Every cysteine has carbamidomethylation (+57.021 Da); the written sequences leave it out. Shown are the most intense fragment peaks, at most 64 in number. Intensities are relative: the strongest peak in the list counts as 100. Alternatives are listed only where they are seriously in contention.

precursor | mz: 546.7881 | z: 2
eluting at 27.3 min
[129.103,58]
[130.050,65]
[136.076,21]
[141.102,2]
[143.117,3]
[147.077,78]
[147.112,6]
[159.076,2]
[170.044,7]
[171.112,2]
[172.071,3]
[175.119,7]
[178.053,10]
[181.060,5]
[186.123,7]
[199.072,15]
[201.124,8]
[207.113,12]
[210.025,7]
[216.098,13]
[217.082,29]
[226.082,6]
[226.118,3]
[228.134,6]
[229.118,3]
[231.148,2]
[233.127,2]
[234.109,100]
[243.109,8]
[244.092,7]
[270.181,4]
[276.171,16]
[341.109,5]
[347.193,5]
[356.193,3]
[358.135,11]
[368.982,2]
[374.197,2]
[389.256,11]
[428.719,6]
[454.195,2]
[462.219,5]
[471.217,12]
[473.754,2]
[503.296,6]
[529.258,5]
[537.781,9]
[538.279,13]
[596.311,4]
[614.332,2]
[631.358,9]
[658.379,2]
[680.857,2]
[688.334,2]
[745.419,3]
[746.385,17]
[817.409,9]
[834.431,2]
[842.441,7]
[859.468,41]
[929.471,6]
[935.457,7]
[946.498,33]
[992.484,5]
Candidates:
- FKLNQDISQ (very high)
Modified residues: none; Theoretical neutral mass: 1091.5611 Da; Error: +0.5 ppm; Intensity explained: 69%; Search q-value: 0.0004; Protein match: Transportin (tnpo, Q55CQ7); Taxon: Dictyostelium discoideum; Residues the ladder does not order: F1-K2
Annotated peaks:
ion	m/z
y1-17	130.050
y1	147.077
IS internal	201.124
y2-18	216.098
y2-17	217.082
LN internal	228.134
DI internal	229.118
y2	234.109
NQ internal	243.109
QD internal	244.092
b2	276.171
y3	347.193
LNQ internal	356.193
NQD internal	358.135
b3	389.256
y4	462.219
LNQD internal	471.217
b8^2+	473.754
b4	503.296
precursor-18^2+	537.781
precursor-17^2+	538.279
b5-17	614.332
b5	631.358
b6	746.385
y7	817.409
b7-17	842.441
b7	859.468
b8-17	929.471
b8	946.498

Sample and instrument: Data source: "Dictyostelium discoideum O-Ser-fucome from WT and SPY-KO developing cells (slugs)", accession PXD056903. Sampled organism(s): Dictyostelium discoideum. The sample: strain: AX3; genotype: wild type; treatment: immunoprecipitation with anti-O-Ser-fucose antibody; extract: anti-FOS immunoprecipitate. Proteins were digested with trypsin. The peptide ions were fragmented by HCD; the mass spectrometer was Q Exactive Plus.